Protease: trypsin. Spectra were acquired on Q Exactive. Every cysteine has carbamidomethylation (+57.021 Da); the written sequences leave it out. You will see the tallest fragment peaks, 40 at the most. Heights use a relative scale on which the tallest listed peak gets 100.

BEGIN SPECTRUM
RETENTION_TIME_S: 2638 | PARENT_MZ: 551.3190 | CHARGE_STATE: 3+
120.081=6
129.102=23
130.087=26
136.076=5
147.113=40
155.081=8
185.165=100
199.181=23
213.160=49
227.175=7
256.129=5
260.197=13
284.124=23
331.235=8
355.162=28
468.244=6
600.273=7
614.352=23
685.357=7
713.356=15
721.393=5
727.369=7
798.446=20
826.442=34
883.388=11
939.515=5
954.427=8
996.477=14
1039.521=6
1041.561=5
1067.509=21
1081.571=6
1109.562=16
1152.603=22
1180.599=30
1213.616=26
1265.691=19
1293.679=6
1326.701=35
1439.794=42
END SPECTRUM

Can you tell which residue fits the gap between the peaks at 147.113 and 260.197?
Spacing 113.084 -> leucine or isoleucine (L/I), residue mass 113.084.

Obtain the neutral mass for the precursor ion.
1650.935 Da, i.e. (m/z − 1.00728) × 3.

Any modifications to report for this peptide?
No modifications to list.

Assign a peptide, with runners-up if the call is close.
VIIIGDRDGVPGEAIK 99%

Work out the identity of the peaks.
129.102 [y_1-H2O]; 130.087 [y_1-NH3]; 147.113 [y_1]; 155.081 [PG internal]; 185.165 [a_2]; 199.181 [II-CO internal]; 213.160 [b_2]; 227.175 [II internal]; 260.197 [y_2]; 284.124 [PGE internal]; 331.235 [y_3]; 355.162 [PGEA internal]; 468.244 [PGEAI internal]; 614.352 [y_6]; 939.515 [b_9]; 1041.561 [y_10]; 1213.616 [y_12]; 1326.701 [y_13]; 1439.794 [y_14]

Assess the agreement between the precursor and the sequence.
The computed m/z is 551.3174; the error is therefore +2.8 ppm.

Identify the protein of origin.
Glycine/sarcosine/betaine reductase complex protein A (grdA, S6A8F2, Treponema pedis), residues 8 to 23.

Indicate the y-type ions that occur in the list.
y1, y2, y3, y6, y10, y12, y13 and y14.

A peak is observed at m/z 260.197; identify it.
mz=260.197; ion=y_2; description=the last 2 residues (IK), charge 1+